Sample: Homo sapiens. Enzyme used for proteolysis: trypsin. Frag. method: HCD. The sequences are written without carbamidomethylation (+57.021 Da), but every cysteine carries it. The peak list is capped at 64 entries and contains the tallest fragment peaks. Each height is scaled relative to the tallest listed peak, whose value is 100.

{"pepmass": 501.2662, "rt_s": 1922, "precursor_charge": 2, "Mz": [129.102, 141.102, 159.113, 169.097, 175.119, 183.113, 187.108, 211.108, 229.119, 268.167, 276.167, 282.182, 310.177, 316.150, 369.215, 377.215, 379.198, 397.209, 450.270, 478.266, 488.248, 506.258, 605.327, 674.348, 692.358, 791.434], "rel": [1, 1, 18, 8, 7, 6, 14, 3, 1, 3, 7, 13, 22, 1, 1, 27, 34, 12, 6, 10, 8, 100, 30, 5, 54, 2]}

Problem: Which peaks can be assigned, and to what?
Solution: 159.113 int VS-CO | 169.097 int VS-H2O | 175.119 y1 | 183.113 a2 | 187.108 int VS | 211.108 b2 | 229.119 int VE | 276.167 y2 | 282.182 a3 | 310.177 b3 | 316.150 int SVE | 369.215 a4 | 377.215 y3 | 379.198 b4-H2O | 397.209 b4 | 478.266 b5-H2O | 488.248 y4-H2O | 506.258 y4 | 605.327 y5 | 674.348 y6-H2O | 692.358 y6 | 791.434 y7

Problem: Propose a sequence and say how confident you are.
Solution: (pyro)-QVVSVETTR
Match confidence: confident, 99%
Runners-up: none